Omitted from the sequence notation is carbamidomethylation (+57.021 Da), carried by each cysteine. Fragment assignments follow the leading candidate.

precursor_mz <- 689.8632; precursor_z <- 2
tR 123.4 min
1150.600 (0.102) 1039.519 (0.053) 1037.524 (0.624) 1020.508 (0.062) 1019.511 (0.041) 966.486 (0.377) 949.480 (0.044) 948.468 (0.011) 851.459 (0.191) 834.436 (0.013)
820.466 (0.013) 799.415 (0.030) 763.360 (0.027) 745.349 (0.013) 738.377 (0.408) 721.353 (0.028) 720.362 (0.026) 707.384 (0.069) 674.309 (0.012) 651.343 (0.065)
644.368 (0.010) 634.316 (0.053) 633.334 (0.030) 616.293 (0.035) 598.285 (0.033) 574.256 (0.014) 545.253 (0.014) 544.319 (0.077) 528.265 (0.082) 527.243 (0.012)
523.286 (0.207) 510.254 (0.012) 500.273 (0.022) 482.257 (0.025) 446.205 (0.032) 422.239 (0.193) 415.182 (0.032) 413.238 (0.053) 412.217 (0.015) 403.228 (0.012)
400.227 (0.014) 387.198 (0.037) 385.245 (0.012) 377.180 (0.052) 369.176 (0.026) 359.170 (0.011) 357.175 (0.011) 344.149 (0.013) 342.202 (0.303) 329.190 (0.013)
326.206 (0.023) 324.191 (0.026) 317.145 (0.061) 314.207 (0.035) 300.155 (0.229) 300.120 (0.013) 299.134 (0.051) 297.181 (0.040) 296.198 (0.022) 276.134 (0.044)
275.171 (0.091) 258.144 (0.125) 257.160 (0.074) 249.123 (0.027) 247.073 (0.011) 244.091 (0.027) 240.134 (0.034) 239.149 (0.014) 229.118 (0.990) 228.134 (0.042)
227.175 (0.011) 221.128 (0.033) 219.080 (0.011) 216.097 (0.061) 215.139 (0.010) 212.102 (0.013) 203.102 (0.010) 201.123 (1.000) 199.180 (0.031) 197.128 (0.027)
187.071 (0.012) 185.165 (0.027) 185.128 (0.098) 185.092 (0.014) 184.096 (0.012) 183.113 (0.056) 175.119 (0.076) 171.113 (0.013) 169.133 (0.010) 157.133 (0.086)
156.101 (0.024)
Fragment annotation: {"y2 +QK": 275.171, "y3 +F": 422.239, "y4 +T": 523.286, "y5 +Q": 651.343, "y6 +S": 738.377, "y7 +I": 851.459, "y8 +D": 966.486, "y9 +A": 1037.524, "y10 +I": 1150.600, "b2 +DL": 229.118, "b3 +I": 342.202, "b4 +A": 413.238, "b5 +D": 528.265, "y2-H2O": 257.160, "y2-NH3": 258.144, "y5-H2O": 633.334, "y5-NH3": 634.316, "y6-H2O": 720.362, "y6-NH3": 721.353, "y7-NH3": 834.436, "y8-H2O": 948.468, "y9-H2O": 1019.511, "b3-H2O": 324.191, "b5-H2O": 510.254, "a2": 201.123, "a3": 314.207, "a4": 385.245, "a5": 500.273, "internal IA-CO": 157.133, "internal IA": 185.128, "internal AD": 187.071, "internal LI-CO": 199.180, "internal SQ": 216.097, "internal TF-CO": 221.128, "internal LI": 227.175, "internal TF": 249.123, "internal FQ": 276.134, "internal SQT-H2O": 299.134, "internal IAD": 300.155, "internal SQT": 317.145, "internal QTF-H2O": 359.170, "internal QTF": 377.180}
Assignment: DLIADISQTFQK (high)
Elemental formula: C61H99N15O21
Theoretical neutral mass: 1377.7140 Da
Precursor error: -1.6 ppm
Residues whose order the peaks leave open: D1-L2, Q11-K12

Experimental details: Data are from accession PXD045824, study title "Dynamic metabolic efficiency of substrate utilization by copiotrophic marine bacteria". Organisms in this study: Alteromonas macleodii and Ruegeria pomeroyi DSS-3. Experimental condition: strain: DSS-3; material: cells; medium: acetate. Digestion protease: trypsin. Acquired on Orbitrap Fusion.